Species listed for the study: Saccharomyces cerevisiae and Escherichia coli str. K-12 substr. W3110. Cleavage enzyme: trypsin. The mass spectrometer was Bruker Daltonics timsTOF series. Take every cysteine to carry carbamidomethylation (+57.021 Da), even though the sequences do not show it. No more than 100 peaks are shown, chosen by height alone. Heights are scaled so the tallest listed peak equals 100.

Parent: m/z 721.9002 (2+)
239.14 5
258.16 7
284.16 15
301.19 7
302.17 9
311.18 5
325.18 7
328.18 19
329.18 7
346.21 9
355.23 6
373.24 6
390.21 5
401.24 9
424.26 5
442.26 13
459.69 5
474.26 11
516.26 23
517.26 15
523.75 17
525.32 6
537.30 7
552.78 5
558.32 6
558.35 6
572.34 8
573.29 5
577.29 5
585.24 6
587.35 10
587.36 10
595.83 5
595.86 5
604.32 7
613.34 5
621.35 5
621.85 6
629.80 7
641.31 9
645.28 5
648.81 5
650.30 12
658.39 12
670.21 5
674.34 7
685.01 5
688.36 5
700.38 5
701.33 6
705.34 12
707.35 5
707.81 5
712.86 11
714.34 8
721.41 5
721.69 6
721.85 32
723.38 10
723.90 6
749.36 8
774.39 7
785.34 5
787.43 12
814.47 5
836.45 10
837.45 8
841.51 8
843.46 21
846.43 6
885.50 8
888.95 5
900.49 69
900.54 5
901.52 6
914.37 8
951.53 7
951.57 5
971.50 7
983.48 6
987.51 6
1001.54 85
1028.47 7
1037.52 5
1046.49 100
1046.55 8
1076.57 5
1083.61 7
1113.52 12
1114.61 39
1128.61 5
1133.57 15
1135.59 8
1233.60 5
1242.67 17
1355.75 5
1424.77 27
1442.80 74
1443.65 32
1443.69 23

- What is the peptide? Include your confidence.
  {"SLGALTGGQALQQAK": "99%"}

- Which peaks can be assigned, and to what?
  346.21 y3, 474.26 y4, 587.35 y5, 658.39 y6, 843.46 y8, 900.49 y9, 1001.54 y10, 1114.61 y11, 1242.67 y13, 621.85 y13 2+, 1355.75 y14, 329.18 b4, 442.26 b5, 424.26 b5-H2O, 951.53 b11-H2O, 301.19 a4, 355.23 int. LGAL

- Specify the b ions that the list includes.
  b4 and b5.

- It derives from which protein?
  Isocitrate lyase (aceA, P0A9G6, Escherichia coli), residues 68 to 82.